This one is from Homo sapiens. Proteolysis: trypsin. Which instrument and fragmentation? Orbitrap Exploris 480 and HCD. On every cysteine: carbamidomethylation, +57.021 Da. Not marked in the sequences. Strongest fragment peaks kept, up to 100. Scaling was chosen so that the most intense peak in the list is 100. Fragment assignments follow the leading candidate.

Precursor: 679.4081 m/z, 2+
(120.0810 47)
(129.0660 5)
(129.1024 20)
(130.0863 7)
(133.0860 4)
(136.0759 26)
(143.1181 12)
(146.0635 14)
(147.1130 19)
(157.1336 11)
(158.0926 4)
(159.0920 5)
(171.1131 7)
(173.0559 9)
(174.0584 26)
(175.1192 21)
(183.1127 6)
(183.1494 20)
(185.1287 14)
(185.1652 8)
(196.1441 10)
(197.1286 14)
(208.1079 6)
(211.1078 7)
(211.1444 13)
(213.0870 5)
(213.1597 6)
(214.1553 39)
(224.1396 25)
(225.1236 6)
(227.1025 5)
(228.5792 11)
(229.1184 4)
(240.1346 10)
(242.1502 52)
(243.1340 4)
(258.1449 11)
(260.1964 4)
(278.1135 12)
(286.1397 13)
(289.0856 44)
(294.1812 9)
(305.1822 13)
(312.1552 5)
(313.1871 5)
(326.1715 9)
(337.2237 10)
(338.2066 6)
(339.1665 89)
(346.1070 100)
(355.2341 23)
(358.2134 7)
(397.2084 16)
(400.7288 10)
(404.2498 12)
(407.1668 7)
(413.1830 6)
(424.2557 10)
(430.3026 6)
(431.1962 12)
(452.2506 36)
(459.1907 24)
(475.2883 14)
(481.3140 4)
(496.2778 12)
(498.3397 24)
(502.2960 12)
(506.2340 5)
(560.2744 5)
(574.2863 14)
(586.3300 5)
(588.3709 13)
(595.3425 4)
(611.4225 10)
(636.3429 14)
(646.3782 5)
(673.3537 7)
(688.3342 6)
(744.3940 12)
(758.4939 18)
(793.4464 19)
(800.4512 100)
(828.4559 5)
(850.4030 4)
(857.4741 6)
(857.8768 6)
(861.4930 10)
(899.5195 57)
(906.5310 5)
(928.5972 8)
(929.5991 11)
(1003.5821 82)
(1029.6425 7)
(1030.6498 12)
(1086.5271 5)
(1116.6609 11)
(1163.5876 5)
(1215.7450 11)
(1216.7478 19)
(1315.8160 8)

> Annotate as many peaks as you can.
- 147.1130: y1 +K
- 260.1964: y2 +L
- 430.3026: y4 +VA
- 646.3782: y6 +TD
- 793.4464: y7 +F
- 906.5310: y8 +I
- 1003.5821: y9 +P
- 502.2960: y9^2+
- 1116.6609: y10 +I
- 242.1502: b2 +QL
- 355.2341: b3 +I
- 129.1024: y1-H2O
- 130.0863: y1-NH3
- 224.1396: b2-H2O
- 225.1236: b2-NH3
- 337.2237: b3-H2O
- 338.2066: b3-NH3
- 214.1553: a2
- 286.1397: internal DVA
- 358.2134: internal PIF
- 574.2863: internal PIFTD
- 673.3537: internal PIFTDV
- 120.0810: Imm-F

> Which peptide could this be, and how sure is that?
QLIPIFTDVALK (99%)
Probable co-eluting peptide: IAQPGDHVSVTGIFLPILR, charge 3, m/z 678.39; its peaks: y1 175.1192, b2 185.1287, b3 313.1871, y4 498.3397, y5 611.4225, y6 758.4939, y8 928.5972, y9 1029.6425, y11 1215.7450